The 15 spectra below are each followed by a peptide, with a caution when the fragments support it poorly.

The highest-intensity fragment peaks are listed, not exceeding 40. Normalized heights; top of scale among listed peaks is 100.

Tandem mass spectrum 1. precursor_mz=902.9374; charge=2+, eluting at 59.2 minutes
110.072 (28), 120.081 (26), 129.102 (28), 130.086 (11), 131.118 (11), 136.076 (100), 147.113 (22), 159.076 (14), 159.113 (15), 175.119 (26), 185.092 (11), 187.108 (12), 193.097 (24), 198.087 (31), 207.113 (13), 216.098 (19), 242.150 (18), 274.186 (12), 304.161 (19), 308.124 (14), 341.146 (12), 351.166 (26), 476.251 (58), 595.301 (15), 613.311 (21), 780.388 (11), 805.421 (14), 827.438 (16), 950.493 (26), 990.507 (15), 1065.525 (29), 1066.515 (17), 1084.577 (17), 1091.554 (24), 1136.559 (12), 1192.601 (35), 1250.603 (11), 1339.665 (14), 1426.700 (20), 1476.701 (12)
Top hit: LQSPENAN(+0.98)GLTEFEVR
Match probability: 99%
Elemental formula: C77H121N21O29; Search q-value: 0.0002; Organism: Drosophila melanogaster
Annotation: imm F 120.081, y1 175.119, b2 242.150, y2 274.186, internal-PEN 341.146, y6 780.388, y8 950.493, y9 1065.525, y10 1136.559, y11 1250.603, y13 1476.701

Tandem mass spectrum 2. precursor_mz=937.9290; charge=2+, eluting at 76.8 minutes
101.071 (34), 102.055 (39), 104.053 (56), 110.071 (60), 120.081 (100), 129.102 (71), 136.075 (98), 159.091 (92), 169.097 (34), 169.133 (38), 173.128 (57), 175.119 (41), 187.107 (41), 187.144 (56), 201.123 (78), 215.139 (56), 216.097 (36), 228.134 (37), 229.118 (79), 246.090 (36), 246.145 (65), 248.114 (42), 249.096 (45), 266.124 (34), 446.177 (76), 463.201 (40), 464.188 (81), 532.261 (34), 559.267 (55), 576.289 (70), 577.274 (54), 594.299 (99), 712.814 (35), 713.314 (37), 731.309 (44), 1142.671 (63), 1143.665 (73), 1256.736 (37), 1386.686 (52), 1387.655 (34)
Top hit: QHNTLPFWGNESSMNL
Match probability: 60%
Other contenders: something else [40%]
Annotation: a1 101.071, imm E 102.055, imm M 104.053, imm H 110.071, imm F 120.081, imm W 159.091, internal-TL-CO 187.144, internal-TL 215.139, internal-NT 216.097, y2-H2O 228.134, y2-NH3 229.118, internal-MN 246.090, y2 246.145, b2-H2O 248.114, b2-NH3 249.096, b2 266.124, b4-H2O 463.201, b4-NH3 464.188, b9-H2O^2+ 532.261, b5-H2O 576.289, b5-NH3 577.274, b5 594.299

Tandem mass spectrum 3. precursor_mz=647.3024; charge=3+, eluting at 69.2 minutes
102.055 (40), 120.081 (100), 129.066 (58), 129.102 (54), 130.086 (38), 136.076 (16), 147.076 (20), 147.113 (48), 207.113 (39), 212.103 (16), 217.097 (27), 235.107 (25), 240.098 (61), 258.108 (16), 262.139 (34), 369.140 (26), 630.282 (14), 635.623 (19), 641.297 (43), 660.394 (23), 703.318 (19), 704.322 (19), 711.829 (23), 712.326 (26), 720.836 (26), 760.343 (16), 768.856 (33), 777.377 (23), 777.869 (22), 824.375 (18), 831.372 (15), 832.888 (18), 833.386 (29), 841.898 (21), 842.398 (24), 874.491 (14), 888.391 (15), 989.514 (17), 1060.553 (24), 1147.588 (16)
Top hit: EQELAALNQELSSLNDK + a calcium ion in place of two protons (+37.947 Da) (site open)
Match probability: 40%
Other contenders: something else [60%]
Annotation: a1 102.055, y1-H2O 129.102, y1-NH3 130.086, y1 147.113, b2-H2O 240.098, b2 258.108, y2 262.139, b3-H2O 369.140, p-H2O^3+ 641.297, y13-H2O^2+ 711.829, y13-NH3^2+ 712.326, y13^2+ 720.836, y14^2+ 777.377, y15-H2O^2+ 832.888, y15-NH3^2+ 833.386, y15^2+ 841.898, y15^2+ isotope 842.398

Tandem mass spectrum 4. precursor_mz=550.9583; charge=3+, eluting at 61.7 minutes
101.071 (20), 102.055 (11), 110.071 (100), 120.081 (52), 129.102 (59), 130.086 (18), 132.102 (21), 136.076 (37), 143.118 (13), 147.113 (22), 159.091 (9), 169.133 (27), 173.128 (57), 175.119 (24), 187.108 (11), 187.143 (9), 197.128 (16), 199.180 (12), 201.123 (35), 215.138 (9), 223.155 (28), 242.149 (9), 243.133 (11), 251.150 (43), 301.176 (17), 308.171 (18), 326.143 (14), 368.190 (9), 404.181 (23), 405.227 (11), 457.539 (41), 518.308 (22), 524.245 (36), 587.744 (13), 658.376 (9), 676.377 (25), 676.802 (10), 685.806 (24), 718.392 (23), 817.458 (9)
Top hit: HLGPITGISTHYNQL
Match probability: 90%
Elemental formula: C74H115N21O22; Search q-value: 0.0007
Annotation: imm Q 101.071, imm H 110.071, y1 132.102, imm Y 136.076, a2 223.155, y2-H2O 242.149, y2-NH3 243.133, b2 251.150, b6-H2O^2+ 301.176, b3 308.171, internal-STH 326.143, b4 405.227, b5 518.308, b7 676.377

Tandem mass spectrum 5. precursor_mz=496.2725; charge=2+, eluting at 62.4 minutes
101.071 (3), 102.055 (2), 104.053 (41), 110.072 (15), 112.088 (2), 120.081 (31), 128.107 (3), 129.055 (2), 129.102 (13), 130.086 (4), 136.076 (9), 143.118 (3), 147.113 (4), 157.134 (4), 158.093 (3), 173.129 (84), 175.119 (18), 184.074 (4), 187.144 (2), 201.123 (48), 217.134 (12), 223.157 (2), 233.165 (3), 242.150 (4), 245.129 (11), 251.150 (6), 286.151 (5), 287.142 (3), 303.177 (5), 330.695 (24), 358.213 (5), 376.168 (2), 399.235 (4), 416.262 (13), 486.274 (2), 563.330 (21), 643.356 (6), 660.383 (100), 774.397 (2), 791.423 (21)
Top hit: SLMPFLQR
Match probability: 99%
Elemental formula: C45H74N12O11S; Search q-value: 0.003
Annotation: imm Q 101.071, imm M 104.053, imm R-NH3 112.088, imm F 120.081, y1-NH3 158.093, a2 173.129, y1 175.119, b2 201.123, internal-PF-CO 217.134, internal-LQ 242.150, internal-PF 245.129, y2-NH3 286.151, y2 303.177, y5^2+ 330.695, internal-PFL 358.213, internal-MPF 376.168, y3-NH3 399.235, y3 416.262, internal-PFLQ 486.274, y4 563.330, y5-NH3 643.356, y5 660.383, y6-NH3 774.397, y6 791.423

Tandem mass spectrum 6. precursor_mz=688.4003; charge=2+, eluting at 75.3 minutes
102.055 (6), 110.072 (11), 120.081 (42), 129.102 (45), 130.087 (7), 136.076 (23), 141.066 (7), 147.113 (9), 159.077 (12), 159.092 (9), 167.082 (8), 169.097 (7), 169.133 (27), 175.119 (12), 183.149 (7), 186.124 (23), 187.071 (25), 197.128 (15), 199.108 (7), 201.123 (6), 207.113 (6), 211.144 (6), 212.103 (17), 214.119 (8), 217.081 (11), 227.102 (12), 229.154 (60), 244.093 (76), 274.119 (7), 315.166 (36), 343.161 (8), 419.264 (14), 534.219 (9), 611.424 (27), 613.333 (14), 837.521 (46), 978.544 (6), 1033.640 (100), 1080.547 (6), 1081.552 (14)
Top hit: N(+0.98)AGVPVPEPILLR
Match probability: 98%
Elemental formula: C63H106N16O18; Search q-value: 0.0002; Organism: Drosophila melanogaster
Annotation: imm E 102.055, a2 159.077, internal-VP-CO 169.133, y1 175.119, internal-PI-CO 183.149, b2 187.071, internal-VP 197.128, internal-PE-CO 199.108, internal-PI 211.144, internal-PE 227.102, b3 244.093, a4 315.166, b4 343.161, y7^2+ 419.264, y5 611.424, y7 837.521, y9 1033.640

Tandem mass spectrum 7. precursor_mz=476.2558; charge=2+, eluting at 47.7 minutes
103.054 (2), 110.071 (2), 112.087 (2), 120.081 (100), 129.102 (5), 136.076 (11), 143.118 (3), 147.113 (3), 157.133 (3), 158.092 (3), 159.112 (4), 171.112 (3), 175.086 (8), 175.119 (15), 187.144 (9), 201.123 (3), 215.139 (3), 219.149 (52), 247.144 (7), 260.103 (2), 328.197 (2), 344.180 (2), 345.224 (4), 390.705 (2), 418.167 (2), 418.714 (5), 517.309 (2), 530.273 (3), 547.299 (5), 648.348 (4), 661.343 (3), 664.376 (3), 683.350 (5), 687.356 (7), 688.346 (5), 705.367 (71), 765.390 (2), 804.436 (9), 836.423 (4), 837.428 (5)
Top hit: FVGTW(+15.99)GLR
Match probability: 90%
Elemental formula: C45H66N12O11; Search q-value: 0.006; Organism: Drosophila melanogaster
Annotation: imm R-NH3 112.087, imm F 120.081, internal-GL-CO 143.118, y1-NH3 158.092, internal-GL 171.112, y1 175.119, a2 219.149, b2 247.144, internal-W(+15.99)G 260.103, y3-NH3 328.197, y6-H2O^2+ 344.180, y3 345.224, y4-NH3 530.273, y4 547.299, y5 648.348, y6-H2O 687.356, y6-NH3 688.346, y6 705.367, y7 804.436

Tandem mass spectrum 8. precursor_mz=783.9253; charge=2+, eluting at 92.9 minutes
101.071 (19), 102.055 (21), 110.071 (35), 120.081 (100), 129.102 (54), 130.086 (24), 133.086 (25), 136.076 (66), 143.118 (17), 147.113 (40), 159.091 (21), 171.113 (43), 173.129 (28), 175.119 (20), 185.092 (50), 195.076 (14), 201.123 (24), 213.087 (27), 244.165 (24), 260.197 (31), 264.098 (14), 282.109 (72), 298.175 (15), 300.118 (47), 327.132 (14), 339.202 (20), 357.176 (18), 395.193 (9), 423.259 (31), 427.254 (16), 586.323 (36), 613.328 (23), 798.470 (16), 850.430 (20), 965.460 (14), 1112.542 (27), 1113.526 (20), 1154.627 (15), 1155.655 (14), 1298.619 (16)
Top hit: DPSLNELLVYYLK
Match probability: 99%
Elemental formula: C74H115N15O22; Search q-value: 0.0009
Annotation: imm E 102.055, y1-H2O 129.102, y1-NH3 130.086, imm Y 136.076, y1 147.113, internal-SL-CO 173.129, a2 185.092, b2-H2O 195.076, internal-SL 201.123, b2 213.087, y2 260.197, b3-H2O 282.109, internal-PSL 298.175, b3 300.118, internal-YY 327.132, internal-LNE 357.176, b4-H2O 395.193, y3 423.259, y4 586.323, y6 798.470

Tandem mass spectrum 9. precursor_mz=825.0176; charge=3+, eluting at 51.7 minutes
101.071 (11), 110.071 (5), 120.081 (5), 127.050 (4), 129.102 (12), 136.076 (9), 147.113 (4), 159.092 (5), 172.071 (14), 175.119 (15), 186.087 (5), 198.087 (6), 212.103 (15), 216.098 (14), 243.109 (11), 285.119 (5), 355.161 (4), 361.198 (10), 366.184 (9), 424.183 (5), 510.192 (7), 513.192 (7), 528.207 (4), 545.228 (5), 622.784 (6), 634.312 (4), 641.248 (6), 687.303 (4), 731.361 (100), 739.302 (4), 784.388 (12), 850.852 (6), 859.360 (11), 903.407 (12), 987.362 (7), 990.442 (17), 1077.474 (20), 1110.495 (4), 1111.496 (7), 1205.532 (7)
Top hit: GNASTNPNPDN(+0.98)GQQSSGDPSWWR
Match probability: 85%
Other contenders: something else [15%]
Elemental formula: C102H145N33O40; Organism: Drosophila melanogaster
Annotation: imm Q 101.071, imm W 159.092, b2 172.071, y1 175.119, internal-NA 186.087, internal-TN-H2O 198.087, internal-NP 212.103, internal-TN 216.098, b3 243.109, y2 361.198, y5^2+ 366.184, internal-PNPD 424.183, internal-PDN(+0.98)GQ 513.192, b6-NH3 528.207, b6 545.228, y4 634.312, internal-PDN(+0.98)GQQ 641.248, y12-NH3^2+ 687.303, y5 731.361, b8-NH3 739.302, y15-NH3^2+ 850.852, y15^2+ 859.360, y7 903.407, y8 990.442, y9 1077.474, y10 1205.532

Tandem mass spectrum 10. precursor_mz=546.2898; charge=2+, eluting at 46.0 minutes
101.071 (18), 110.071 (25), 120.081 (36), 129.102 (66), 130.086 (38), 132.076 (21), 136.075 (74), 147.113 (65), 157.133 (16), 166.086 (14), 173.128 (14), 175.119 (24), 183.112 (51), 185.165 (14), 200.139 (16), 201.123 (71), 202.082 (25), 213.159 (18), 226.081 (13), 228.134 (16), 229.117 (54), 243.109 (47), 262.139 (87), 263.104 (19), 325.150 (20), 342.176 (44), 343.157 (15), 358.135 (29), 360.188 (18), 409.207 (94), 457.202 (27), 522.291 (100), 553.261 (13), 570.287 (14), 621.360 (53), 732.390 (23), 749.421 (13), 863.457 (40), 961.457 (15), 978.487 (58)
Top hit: LN(+0.98)NQVLFDK
Match probability: 98%
Elemental formula: C49H78N12O16; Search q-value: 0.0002; Organism: Drosophila melanogaster
Annotation: imm Q 101.071, imm F 120.081, y1-H2O 129.102, y1-NH3 130.086, y1 147.113, internal-VL-CO 185.165, internal-QV-CO 200.139, a2 201.123, internal-VL 213.159, internal-QV 228.134, b2 229.117, internal-NQ 243.109, y2 262.139, internal-FD 263.104, b3-H2O 325.150, internal-NQV 342.176, b3 343.157, internal-N(+0.98)NQ 358.135, y3 409.207, internal-N(+0.98)NQV 457.202, y4 522.291, b5-NH3 553.261, b5 570.287, y5 621.360, y6-NH3 732.390, y6 749.421, y7 863.457, y8-NH3 961.457, y8 978.487

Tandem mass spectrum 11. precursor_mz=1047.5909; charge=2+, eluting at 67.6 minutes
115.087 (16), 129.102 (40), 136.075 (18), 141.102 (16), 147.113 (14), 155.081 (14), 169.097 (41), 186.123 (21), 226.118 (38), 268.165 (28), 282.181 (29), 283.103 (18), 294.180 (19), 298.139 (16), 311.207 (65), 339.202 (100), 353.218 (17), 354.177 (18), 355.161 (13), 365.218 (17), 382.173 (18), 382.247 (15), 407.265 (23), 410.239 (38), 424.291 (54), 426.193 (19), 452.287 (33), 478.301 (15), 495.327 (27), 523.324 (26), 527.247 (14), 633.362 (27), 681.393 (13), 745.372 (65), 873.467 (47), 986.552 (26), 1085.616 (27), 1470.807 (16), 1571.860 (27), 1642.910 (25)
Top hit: LGPALATGNTIVLKPAEQTSL
Match probability: 99%
Elemental formula: C93H160N24O30; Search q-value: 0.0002
Annotation: internal-GPA 226.118, b3 268.165, internal-PAL 282.181, internal-PAE 298.139, a4 311.207, b4 339.202, internal-PALA 353.218, a5 424.291, b5 452.287, a6 495.327, b6 523.324, internal-PAEQT 527.247, b8 681.393, y7 745.372, y8 873.467, y9 986.552, y10 1085.616, y14 1470.807, y15 1571.860, y16 1642.910

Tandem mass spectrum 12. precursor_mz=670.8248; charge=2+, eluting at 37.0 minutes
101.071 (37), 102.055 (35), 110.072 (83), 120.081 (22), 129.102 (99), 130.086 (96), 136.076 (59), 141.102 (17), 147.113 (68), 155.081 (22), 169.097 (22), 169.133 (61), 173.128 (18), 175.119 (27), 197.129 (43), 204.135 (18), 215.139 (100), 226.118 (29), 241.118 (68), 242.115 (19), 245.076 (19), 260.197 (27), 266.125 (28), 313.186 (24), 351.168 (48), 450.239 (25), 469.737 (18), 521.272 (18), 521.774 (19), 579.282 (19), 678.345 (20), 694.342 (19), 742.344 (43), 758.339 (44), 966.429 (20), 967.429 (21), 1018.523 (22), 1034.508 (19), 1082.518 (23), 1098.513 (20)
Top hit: unidentified

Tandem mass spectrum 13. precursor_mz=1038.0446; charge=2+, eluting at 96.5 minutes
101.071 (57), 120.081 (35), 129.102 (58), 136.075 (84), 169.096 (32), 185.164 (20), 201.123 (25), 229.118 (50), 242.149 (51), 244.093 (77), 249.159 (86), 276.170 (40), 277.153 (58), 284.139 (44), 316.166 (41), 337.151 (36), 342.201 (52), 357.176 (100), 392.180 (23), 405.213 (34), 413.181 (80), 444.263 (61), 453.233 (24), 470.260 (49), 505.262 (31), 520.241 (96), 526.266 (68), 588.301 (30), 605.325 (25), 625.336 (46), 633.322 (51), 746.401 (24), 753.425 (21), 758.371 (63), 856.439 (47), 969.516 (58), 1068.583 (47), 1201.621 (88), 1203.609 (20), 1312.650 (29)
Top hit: YLQDLLQPAFKPWELVD
Match probability: 90%
Elemental formula: C100H147N21O27; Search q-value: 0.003; Organism: Drosophila melanogaster
Annotation: imm Q 101.071, imm F 120.081, imm Y 136.075, a2 249.159, b2 277.153, internal-PAF 316.166, internal-DLL 342.201, internal-LQD 357.176, b3 405.213, internal-PWE 413.181, internal-PAFK 444.263, internal-LQDL 470.260, b4 520.241, internal-PWEL 526.266, a5 605.325, internal-PWELV 625.336, b5 633.322, b6 746.401, y6 758.371, y10 1201.621, y11-NH3 1312.650

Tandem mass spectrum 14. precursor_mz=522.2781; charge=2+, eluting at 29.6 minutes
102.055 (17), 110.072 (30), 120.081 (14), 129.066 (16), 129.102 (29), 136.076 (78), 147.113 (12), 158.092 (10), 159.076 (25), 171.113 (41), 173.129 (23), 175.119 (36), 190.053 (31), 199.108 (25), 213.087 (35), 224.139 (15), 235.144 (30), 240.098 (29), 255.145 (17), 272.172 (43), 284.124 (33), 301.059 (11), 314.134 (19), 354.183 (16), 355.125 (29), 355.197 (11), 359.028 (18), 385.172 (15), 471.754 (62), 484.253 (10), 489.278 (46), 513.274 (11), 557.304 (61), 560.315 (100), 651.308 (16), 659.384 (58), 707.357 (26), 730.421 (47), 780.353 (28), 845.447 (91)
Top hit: TPN(+0.98)AVAGAVSR
Match probability: 99%
Elemental formula: C43H74N14O16; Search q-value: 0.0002
Annotation: internal-AG 129.066, y1-NH3 158.092, a2 171.113, y1 175.119, b2 199.108, internal-PN(+0.98) 213.087, internal-PN(+0.98)A 284.124, b3 314.134, b4 385.172, y10^2+ 471.754, y5 489.278, p-H2O^2+ 513.274, y6 560.315, y7 659.384, y8 730.421, y9 845.447

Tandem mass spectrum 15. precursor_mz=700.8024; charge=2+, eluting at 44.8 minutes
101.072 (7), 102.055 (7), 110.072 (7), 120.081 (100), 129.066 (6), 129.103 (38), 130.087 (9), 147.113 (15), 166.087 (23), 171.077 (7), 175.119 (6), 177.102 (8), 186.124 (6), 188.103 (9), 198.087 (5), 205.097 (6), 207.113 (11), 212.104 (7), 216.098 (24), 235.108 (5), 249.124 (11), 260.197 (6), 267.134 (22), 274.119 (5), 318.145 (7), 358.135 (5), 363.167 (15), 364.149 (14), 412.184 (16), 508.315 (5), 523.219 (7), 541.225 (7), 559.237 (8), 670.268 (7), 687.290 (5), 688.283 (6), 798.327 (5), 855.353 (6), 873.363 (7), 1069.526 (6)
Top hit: EGKDEEQGFNTF
Match probability: 90%
Elemental formula: C60H85N15O24; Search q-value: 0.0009; Organism: Drosophila melanogaster
Annotation: imm Q 101.072, a1 102.055, imm F 120.081, y1 166.087, internal-GF-CO 177.102, internal-GK 186.124, internal-NT-CO 188.103, internal-NT-H2O 198.087, internal-GF 205.097, internal-NT 216.098, y2-H2O 249.124, y2 267.134, y3-H2O 363.167, y3-NH3 364.149, b4-H2O 412.184, b5-H2O 541.225, b5 559.237, b6-H2O 670.268, b6 688.283, b7-H2O 798.327, b8-H2O 855.353, b8 873.363

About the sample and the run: Source species: Drosophila melanogaster. The protease here was trypsin. Fragmentation by HCD; spectra measured on Q Exactive.